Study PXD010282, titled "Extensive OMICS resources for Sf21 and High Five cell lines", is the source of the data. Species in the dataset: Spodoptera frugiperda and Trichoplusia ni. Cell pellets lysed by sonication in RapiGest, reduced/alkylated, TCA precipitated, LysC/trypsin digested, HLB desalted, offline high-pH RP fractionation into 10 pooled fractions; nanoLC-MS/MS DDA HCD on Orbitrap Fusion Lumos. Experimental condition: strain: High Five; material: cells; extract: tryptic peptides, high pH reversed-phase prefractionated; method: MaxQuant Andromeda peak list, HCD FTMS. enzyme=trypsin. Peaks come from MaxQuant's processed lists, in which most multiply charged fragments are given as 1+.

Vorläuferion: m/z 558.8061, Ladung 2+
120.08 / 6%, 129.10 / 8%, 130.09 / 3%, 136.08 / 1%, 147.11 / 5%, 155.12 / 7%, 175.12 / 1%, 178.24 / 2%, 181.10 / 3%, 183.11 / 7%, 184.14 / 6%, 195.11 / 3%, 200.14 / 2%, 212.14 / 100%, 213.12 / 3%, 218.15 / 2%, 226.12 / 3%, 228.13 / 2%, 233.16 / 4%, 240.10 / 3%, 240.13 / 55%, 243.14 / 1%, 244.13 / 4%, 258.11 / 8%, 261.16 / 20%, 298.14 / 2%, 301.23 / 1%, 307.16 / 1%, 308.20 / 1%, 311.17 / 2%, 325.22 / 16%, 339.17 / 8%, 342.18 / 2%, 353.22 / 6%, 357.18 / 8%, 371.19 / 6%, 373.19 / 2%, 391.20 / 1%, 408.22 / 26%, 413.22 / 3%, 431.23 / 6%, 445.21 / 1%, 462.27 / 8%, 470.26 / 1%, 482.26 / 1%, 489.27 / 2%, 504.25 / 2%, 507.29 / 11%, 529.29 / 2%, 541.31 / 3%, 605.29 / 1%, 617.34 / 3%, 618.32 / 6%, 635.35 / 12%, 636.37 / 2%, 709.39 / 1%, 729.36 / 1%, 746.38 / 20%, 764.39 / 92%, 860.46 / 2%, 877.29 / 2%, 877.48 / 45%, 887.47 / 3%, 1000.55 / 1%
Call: (-17.03)-QKIENIFNK
Estimated probability: 45%
Lower-ranked matches: (-17.03)-QKINEIFNK (confidence 30%)
These differ by one swap of neighbours.
Precursor neutral mass: 1115.598 Da
Identified fragments (best match): 120.08: immonium F, 129.10: y1-H2O, 130.09: y1-NH3, 147.11: y1, 200.14: internal-NI-CO, 212.14: a2, 228.13: internal-NI, 240.13: b2, 243.14: internal-IE, 244.13: y2-NH3, 261.16: y2, 325.22: a3, 339.17: internal-IEN-H2O, 353.22: b3, 357.18: internal-IEN, 391.20: y3-NH3, 408.22: y3, 470.26: internal-IENI, 482.26: b4, 504.25: internal-ENIF, 618.32: y5-NH3, 635.35: y5, 709.39: b6, 746.38: y6-H2O, 764.39: y6, 877.48: y7